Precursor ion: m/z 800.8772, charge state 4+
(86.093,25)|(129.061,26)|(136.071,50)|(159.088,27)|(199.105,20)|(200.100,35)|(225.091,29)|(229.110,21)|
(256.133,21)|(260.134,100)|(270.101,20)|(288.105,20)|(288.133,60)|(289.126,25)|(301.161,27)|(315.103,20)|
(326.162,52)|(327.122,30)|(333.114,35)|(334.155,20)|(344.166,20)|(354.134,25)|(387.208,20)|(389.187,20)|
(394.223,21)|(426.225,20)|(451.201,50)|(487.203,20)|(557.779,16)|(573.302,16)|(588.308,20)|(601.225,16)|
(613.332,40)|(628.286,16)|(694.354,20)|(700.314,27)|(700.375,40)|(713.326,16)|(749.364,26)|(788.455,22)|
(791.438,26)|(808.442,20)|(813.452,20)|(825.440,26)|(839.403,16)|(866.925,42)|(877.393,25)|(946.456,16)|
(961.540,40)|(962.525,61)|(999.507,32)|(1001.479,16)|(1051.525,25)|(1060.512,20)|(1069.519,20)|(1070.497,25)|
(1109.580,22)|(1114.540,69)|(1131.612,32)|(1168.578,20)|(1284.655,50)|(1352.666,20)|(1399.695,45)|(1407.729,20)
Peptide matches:
  TWYVQATC[Carbamidomethyl]ATQGTGLYDGLDWLSHELSK (0.90)
Mass error: -3.9 ppm | Intensity explained: 35% | Protein: ADP-ribosylation factor 5 (ARF5, P84085) | Residues: 152-179 | Organism: Homo sapiens | Neutral mass: 3199.480 Da | Residues whose order the peaks leave open: T1-W2, V4-A6, T7-A9, T10-T13, G14-Y16, G18-L19, H24-K28
Peak identities:
613.332,y5
700.375,y6
813.452,y7
999.507,y8
1114.540,y9
557.779,y9^2+
1284.655,y11
1399.695,y12
866.925,y15^2+
1060.512,y19^2+
288.133,b2
451.201,b3
749.364,b6
1001.479,y18-NH3^2+
1051.525,y19-H2O^2+
260.134,a2

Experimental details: The material is from Homo sapiens. Tryptic digest of 4 µg cell lysate injected directly onto a 2 m, 100 µm i.d. monolithic silica C18 capillary column; 8 h gradient at 500 nL/min; TripleTOF 5600. Conditions of this sample: strain: 201B7 induced pluripotent stem cell line (passage 32); material: cell lysate tryptic digest. Cleavage enzyme: trypsin. Data acquired on TripleTOF 5600.